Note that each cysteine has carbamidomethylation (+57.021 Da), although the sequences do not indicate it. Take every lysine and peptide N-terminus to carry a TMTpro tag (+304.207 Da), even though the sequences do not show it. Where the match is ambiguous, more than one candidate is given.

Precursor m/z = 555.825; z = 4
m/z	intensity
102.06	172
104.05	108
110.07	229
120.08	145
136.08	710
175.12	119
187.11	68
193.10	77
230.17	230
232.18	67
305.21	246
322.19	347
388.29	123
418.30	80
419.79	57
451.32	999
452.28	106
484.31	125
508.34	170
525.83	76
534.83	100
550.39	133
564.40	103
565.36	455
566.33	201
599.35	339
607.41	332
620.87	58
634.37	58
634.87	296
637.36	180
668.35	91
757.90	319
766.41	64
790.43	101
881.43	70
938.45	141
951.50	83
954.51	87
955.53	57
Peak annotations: 451.32: y1 +K, 550.39: y2 +V, 607.41: y3 +G, 419.79: b2++ +TK, 484.31: b3++ +E, 534.83: b4++ +T, 599.35: b5++ +E, 634.87: b6++ +A, 757.90: b8++ +MD, 525.83: b4-H2O++, 102.06: imm(E), 104.05: imm(M), 305.21: intact tag
Top candidate: TKETEAMDVGVK - 99%
Modified residues: only the fixed ones
Share of listed intensity explained: 44%
Cleavages seen: 9 of 11
Residues the ladder does not order: T1-K2, M7-D8

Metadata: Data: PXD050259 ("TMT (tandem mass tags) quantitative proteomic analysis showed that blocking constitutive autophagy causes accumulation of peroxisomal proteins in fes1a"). Biological source: Arabidopsis thaliana. Experimental condition: material: seedlings; medium: MS solid medium. Proteolytic enzyme: trypsin. How were the spectra acquired? On Q Exactive HF, using HCD.